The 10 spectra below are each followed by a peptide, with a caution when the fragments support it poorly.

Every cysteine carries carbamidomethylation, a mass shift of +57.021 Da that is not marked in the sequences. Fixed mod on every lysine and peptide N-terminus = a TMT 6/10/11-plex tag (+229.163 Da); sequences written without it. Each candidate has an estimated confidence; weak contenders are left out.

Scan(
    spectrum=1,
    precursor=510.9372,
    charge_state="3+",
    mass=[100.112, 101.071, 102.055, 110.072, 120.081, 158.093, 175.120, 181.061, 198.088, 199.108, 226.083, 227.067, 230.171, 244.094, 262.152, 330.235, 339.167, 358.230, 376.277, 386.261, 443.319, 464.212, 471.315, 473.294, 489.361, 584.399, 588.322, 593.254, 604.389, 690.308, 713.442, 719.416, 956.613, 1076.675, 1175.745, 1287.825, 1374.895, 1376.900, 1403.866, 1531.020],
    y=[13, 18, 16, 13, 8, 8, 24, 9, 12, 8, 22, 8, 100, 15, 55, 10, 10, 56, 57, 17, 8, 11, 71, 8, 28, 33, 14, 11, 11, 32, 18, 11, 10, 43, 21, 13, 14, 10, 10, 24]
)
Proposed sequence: QLLEQPESDSR
Assignment confidence: 99%
Error: +0.6 ppm
Peaks accounted for:
imm. Q	101.071
imm. E	102.055
y1-NH3	158.093
y1	175.120
tag ion	230.171
y2	262.152
a1	330.235
b1	358.230
a2	443.319
y4	464.212
b2	471.315
b3	584.399
y5	593.254
y6	690.308
b4	713.442

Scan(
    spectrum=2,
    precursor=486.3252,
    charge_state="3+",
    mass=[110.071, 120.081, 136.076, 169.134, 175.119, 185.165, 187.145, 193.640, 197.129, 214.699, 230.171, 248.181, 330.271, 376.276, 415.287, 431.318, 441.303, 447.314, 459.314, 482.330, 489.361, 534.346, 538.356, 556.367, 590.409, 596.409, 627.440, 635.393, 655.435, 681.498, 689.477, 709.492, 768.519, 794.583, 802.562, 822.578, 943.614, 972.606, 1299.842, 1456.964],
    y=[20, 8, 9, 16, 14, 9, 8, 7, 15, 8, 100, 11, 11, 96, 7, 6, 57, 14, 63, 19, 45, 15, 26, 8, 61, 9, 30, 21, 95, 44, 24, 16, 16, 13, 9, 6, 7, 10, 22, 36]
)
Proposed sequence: RIPIITSAK
Assignment confidence: 99%
Error: -0.3 ppm
Peaks accounted for:
b1 2+	193.640
tag ion	230.171
y1	376.276
y2	447.314
b2-NH3	482.330
y3	534.346
b3	596.409
y4	635.393
a4	681.498
b4	709.492
a5	794.583
b5	822.578
precursor	1456.964

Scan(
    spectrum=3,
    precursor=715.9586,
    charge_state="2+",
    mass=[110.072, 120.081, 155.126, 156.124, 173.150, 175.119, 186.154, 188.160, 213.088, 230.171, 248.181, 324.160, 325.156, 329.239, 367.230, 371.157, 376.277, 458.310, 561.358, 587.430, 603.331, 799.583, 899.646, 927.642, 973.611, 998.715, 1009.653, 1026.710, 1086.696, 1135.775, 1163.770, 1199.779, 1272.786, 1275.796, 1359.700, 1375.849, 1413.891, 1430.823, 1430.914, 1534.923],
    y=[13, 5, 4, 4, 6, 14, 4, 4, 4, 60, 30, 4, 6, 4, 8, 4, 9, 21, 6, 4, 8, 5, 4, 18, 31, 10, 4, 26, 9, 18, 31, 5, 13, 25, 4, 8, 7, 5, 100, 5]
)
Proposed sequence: KAVTDLLGR
Assignment confidence: 98%
Error: +0.3 ppm
Peaks accounted for:
y1	175.119
tag ion	230.171
y4	458.310
b1	587.430
b5	973.611
b6	1086.696
b7	1199.779
precursor	1430.914

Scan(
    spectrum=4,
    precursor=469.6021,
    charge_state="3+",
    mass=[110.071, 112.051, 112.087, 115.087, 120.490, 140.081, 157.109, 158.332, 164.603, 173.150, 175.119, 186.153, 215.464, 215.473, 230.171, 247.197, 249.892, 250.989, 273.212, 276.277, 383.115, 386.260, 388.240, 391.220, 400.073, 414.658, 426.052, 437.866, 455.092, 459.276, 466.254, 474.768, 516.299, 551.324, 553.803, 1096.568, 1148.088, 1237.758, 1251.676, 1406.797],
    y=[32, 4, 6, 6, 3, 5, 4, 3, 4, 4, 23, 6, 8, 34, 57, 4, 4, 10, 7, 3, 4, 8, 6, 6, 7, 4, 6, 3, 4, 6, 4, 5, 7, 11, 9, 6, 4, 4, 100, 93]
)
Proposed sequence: ASAGGGGKGMR
Assignment confidence: 99%
Error: -1.5 ppm
Peaks accounted for:
imm. R-NH3	112.087
y1-H2O	157.109
y1	175.119
tag ion	230.171
a1	273.212
b2	388.240
b3	459.276
y8-NH3 2+	466.254
y8 2+	474.768
b4	516.299
b9 2+	551.324
y10 2+	553.803
precursor	1406.797

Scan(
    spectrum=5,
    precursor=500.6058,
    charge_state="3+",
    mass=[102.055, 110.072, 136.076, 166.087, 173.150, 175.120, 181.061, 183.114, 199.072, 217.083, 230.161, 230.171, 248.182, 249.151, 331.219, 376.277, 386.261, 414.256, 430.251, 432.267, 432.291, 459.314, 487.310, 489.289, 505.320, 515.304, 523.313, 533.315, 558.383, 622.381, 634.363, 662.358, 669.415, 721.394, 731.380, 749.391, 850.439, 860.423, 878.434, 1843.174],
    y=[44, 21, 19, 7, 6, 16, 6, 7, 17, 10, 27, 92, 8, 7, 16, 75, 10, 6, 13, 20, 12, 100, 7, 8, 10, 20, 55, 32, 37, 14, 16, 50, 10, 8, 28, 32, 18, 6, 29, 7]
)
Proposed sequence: TTTESEVM(+15.99)K
Assignment confidence: 99%
Error: +0.1 ppm
Peaks accounted for:
imm. E	102.055
internal-ES-H2O	199.072
internal-ES	217.083
tag ion	230.171
b1	331.219
y1	376.277
b2-H2O	414.256
b2	432.267
y2-CH4SO	459.314
a3	505.320
b3-H2O	515.304
y2	523.313
b3	533.315
y3-CH4SO	558.383
y3	622.381
a4	634.363
b4	662.358
a5	721.394
b5-H2O	731.380
b5	749.391
a6	850.439
b6-H2O	860.423
b6	878.434

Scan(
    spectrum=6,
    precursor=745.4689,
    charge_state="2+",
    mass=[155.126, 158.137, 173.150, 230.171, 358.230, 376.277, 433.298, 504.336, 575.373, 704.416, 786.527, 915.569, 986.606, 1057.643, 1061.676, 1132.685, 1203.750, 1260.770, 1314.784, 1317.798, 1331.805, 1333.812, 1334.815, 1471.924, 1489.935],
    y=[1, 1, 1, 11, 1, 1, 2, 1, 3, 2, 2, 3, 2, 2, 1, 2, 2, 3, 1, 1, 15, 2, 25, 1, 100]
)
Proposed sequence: GAAKEAAGK
Assignment confidence: 90%
Error: -0.0 ppm
Peaks accounted for:
tag ion	230.171
b2	358.230
y1	376.277
y2	433.298
y3	504.336
y4	575.373
y5	704.416
b4	786.527
b5	915.569
b6	986.606
b7	1057.643
y6	1061.676
y8	1203.750
precursor	1489.935

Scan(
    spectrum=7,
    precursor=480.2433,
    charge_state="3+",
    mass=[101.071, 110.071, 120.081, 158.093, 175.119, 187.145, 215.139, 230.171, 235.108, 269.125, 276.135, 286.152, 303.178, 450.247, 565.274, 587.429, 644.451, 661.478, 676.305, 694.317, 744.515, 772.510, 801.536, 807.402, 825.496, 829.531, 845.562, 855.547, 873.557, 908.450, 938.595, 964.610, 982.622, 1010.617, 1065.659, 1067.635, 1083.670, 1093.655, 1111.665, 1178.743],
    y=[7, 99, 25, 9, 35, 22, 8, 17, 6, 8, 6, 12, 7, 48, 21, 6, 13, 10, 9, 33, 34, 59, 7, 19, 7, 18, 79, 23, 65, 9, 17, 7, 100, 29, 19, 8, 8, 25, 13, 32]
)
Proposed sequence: ALVDTSCSSNR
Assignment confidence: 60%
Peaks accounted for:
y1-NH3	158.093
y1	175.119
tag ion	230.171

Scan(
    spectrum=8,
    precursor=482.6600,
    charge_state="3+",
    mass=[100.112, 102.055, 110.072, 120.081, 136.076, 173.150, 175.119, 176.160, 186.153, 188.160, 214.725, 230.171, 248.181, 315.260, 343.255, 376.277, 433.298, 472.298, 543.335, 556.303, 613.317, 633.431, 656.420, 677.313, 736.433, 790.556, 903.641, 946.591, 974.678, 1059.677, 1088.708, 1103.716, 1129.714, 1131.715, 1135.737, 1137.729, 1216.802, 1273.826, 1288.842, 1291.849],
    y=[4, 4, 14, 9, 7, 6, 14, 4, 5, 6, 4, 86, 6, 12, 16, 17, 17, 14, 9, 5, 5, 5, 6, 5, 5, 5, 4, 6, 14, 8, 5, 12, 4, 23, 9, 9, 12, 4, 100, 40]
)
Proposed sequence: LEALKGK
Assignment confidence: 99%
Error: -0.3 ppm
Peaks accounted for:
imm. E	102.055
tag ion	230.171
a1	315.260
b1	343.255
y1	376.277
y2	433.298
b2	472.298
b3	543.335
b4	656.420
y3	790.556
y4	903.641
y5	974.678
y6	1103.716

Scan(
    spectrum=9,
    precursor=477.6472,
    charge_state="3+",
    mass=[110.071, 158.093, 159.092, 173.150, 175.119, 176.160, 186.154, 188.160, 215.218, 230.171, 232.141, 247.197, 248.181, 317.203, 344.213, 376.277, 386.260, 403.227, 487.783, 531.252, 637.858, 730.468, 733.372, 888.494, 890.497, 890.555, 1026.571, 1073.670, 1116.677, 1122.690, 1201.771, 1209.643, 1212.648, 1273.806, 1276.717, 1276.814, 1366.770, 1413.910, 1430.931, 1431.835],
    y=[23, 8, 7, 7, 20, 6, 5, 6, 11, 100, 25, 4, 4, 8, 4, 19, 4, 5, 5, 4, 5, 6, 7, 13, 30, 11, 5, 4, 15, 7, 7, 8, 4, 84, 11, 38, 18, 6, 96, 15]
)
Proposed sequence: NKGPTVK
Assignment confidence: 75%
Peaks accounted for:
tag ion	230.171
b1	344.213
y1	376.277
y5	730.468
precursor	1430.931

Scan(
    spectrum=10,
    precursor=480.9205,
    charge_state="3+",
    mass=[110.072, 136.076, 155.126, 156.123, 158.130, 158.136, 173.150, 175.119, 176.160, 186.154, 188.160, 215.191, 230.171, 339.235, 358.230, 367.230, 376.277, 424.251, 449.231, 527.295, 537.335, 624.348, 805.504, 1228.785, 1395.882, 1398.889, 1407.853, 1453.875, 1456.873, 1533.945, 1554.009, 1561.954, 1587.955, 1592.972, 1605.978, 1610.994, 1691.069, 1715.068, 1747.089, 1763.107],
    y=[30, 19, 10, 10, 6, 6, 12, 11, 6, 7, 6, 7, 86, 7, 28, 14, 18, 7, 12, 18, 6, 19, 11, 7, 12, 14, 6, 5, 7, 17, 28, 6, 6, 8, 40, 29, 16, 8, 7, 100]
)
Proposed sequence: GAPCTTPPSAPR
Assignment confidence: 90%
Error: +0.2 ppm
Peaks accounted for:
y1	175.119
tag ion	230.171
b2	358.230
y5	527.295
y6	624.348

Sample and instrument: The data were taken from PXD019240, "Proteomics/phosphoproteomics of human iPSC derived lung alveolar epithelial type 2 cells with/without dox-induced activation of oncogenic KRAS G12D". organism=Homo sapiens. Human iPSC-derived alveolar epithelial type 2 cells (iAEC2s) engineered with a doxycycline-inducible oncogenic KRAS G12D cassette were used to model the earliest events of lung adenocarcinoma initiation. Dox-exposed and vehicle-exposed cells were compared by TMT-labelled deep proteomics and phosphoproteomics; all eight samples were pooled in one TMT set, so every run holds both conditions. Cleavage enzyme: trypsin. MS instrument: Q Exactive HF-X. Charge deconvolution was applied to those fragments whose charge was readable.